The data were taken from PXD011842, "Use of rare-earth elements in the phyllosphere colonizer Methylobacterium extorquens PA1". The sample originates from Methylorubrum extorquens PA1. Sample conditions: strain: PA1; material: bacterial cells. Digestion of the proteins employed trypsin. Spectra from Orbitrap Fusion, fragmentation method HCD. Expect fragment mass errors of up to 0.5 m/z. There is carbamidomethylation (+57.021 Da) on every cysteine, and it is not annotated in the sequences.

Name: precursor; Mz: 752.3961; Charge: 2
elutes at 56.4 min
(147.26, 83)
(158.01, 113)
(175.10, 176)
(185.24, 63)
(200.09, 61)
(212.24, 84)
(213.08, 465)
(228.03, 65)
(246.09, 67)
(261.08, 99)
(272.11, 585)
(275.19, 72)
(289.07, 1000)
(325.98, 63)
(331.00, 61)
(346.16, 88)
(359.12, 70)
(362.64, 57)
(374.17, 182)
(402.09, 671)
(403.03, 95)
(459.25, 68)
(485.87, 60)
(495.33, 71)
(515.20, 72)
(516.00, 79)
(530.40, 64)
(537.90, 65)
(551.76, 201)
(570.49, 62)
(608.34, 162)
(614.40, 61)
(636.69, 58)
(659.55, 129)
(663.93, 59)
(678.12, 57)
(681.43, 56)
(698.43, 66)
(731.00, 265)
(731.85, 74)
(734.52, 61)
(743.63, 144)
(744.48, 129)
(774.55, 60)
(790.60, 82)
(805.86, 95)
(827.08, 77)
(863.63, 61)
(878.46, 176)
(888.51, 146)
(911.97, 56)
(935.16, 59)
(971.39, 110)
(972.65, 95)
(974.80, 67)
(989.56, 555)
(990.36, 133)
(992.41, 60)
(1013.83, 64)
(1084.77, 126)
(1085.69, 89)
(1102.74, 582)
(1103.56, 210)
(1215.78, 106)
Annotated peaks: 147.26 [y1]; 275.19 [y2]; 346.16 [y3]; 459.25 [y4]; 530.40 [y5]; 659.55 [y6]; 774.55 [y7]; 888.51 [y8]; 989.56 [y9]; 495.33 [y9^2]; 1102.74 [y10]; 551.76 [y10^2]; 1215.78 [y11]; 608.34 [y11^2]; 158.01 [b2]; 289.07 [b3]; 402.09 [b4]; 515.20 [b5]; 972.65 [y9-NH3]; 1084.77 [y10-H2O]; 261.08 [a3]; 374.17 [a4]; 743.63 [p-H2O^2]; 403.03 [b4 13C]; 990.36 [y9 13C]; 1085.69 [y10-H2O 13C]; 1103.56 [y10 13C]
Putative peptide: (carb)-GGMILTNDEALAKK
Conf.: 90%
Runners-up: none
Chemical formula: C63H110N18O22S
Monoisotopic mass: 1502.7763 Da
Precursor mass error: +0.9 ppm
Intensity explained: 58%
Backbone bonds with an ion: 12 of 13
Protein: Serine hydroxymethyltransferase (glyA, A9VYW6)
Protein's organism: Methylorubrum extorquens
Measured neutral mass: 1502.778 Da